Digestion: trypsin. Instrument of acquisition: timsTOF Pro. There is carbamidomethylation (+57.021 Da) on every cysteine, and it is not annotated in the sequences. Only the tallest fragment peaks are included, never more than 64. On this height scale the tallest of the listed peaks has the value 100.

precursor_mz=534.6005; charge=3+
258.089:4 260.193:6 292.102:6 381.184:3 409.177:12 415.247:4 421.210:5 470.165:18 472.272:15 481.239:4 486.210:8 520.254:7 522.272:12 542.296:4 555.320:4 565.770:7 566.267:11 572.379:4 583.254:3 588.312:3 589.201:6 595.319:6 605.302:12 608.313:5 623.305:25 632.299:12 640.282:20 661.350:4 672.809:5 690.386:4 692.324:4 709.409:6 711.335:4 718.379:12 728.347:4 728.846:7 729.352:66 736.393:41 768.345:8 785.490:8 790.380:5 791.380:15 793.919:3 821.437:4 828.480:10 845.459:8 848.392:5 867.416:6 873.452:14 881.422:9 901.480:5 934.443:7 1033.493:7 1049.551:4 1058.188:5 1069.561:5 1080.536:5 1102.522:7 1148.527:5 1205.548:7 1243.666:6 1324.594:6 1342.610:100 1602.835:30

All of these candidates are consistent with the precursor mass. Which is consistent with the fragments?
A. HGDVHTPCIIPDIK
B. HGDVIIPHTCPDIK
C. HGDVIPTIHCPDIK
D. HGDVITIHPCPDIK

The answer is HGDVITIHPCPDIK, option D. The b and y ions that match come to 6 for A, 9 for B, 9 for C and 13 for D.

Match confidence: very high, 99%
Fragment matches:
b12: 1342.610
y6: 729.352
b7: 736.393
b6: 623.305
int PCPD: 470.165
y4: 472.272
b8: 873.452
b4: 409.177
b7-H2O: 718.379
y5: 632.299
b6-H2O: 605.302
b5: 522.272
a8: 845.459
b13^2+ 13C: 728.846
b10^2+: 565.770
b12-H2O: 1324.594
y2: 260.193
b3-H2O: 292.102
y9: 1080.536
y7-H2O: 848.392
int PC: 258.089
b13^2+: 728.347
y8-H2O^2+: 481.239
y6-H2O: 711.335
y10-H2O^2+: 588.312
a4: 381.184